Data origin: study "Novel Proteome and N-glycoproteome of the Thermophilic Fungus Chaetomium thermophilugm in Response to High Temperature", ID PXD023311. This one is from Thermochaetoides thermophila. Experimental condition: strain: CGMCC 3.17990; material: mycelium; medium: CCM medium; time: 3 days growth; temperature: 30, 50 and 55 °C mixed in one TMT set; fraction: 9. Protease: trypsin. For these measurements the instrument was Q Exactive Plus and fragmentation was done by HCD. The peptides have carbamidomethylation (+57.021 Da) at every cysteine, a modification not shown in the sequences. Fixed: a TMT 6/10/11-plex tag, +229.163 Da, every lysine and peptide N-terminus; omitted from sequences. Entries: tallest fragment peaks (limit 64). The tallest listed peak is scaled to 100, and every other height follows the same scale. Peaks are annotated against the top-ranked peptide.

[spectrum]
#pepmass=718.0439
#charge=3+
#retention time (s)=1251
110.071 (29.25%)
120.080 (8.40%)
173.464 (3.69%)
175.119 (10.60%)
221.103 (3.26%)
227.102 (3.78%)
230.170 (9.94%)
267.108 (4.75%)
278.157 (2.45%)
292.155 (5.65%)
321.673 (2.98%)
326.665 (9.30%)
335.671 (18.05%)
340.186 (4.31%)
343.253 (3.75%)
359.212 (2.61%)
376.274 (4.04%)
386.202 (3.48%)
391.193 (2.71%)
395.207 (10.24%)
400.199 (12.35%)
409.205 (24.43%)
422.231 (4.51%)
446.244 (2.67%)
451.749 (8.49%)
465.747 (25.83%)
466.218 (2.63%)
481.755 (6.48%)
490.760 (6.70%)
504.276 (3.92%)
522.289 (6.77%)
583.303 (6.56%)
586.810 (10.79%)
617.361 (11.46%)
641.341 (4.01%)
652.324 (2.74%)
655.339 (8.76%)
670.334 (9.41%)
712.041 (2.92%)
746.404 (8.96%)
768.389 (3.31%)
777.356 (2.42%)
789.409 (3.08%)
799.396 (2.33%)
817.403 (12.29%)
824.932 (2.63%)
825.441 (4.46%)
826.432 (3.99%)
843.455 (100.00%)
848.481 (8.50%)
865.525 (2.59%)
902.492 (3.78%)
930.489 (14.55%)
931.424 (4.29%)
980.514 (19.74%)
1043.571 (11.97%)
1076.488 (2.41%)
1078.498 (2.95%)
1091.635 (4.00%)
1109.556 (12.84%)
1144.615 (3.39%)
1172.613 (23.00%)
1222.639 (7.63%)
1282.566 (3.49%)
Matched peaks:
175.12 → y_1
391.19 → y_3
504.28 → y_4
617.36 → y_5
746.40 → y_6
843.46 → y_7
422.23 → y_7(2+)
980.51 → y_8
490.76 → y_8(2+)
1109.56 → y_9
1222.64 → y_10
359.21 → b_1
446.24 → b_2
583.30 → b_3
292.16 → b_3(2+)
670.33 → b_4
335.67 → b_4(2+)
817.40 → b_5
409.21 → b_5(2+)
930.49 → b_6
465.75 → b_6(2+)
1043.57 → b_7
522.29 → b_7(2+)
1172.61 → b_8
586.81 → b_8(2+)
655.34 → b_9(2+)
768.39 → b_11(2+)
824.93 → b_12(2+)
825.44 → y_7-18
826.43 → y_7-17
481.76 → y_8-18(2+)
652.32 → b_4-18
326.67 → b_4-18(2+)
799.40 → b_5-18
400.20 → b_5-18(2+)
789.41 → a_5
902.49 → a_6
1144.62 → a_8
712.04 → precursor-18(3+)
227.10 → int PE
267.11 → int EH
340.19 → int PEL
110.07 → H immonium
120.08 → F immonium
230.17 → cleaved tag
Suggested sequence: ESHSFLLEHPELLSER (99%)
Error: -3.0 ppm
Explained intensity: 86%
Backbone bonds with an ion: 14 of 15
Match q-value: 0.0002
Protein's organism: Chaetomium thermophilum
Residues whose order the peaks leave open: S14-E15